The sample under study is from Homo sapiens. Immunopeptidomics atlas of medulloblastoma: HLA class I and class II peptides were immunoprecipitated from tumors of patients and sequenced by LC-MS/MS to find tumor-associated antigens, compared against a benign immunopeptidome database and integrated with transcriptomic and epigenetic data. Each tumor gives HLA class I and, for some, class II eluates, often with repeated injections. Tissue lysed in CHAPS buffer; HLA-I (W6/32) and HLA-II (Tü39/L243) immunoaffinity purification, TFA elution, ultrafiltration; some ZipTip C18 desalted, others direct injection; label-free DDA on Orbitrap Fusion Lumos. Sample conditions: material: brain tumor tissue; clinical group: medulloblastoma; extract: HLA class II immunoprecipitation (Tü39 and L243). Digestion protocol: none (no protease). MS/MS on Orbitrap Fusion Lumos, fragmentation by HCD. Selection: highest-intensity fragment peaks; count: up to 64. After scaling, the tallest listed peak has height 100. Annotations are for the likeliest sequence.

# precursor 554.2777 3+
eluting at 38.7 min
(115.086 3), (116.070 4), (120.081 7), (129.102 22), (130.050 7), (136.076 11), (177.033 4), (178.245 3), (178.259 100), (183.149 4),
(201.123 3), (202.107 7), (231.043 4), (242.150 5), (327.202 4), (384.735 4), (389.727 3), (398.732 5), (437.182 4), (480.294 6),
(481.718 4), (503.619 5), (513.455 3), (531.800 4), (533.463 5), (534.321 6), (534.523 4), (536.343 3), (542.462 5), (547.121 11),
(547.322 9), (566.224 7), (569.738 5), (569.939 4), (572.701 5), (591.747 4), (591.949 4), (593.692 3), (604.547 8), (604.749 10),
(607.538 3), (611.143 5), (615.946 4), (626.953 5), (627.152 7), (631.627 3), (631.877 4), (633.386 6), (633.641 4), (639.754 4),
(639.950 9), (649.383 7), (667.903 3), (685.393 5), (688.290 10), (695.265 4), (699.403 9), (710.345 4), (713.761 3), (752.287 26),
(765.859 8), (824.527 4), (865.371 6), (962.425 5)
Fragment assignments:
437.18,y3 +M[Oxidation]RD
566.22,y4 +E
695.27,y5 +E
752.29,y6 +G
865.37,y7 +L
962.43,y8 +P
481.72,y8(2+)
710.35,y12(2+)
242.15,b2 +LQ
699.40,b6
398.73,b7(2+) +P
688.29,y6-64
765.86,y13-17(2+)
389.73,b7-18(2+)
Best candidate: LQEKLSPLGEEM[Oxidation]RD
Match probability: 0.99
Modified residues: oxidation on M12
Chemical formula: C69H117N19O26S
Theoretical neutral mass: 1659.8138 Da
Error: -1.5 ppm
Explained intensity: 22%
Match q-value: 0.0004
From protein: Apolipoprotein A-I (APOA1, P02647)
Position in protein: 161-174
Taxon: Homo sapiens
Precursor neutral mass: 1659.811 Da
Order not shown by the fragments: L1-Q2, E3-S6, M12-D14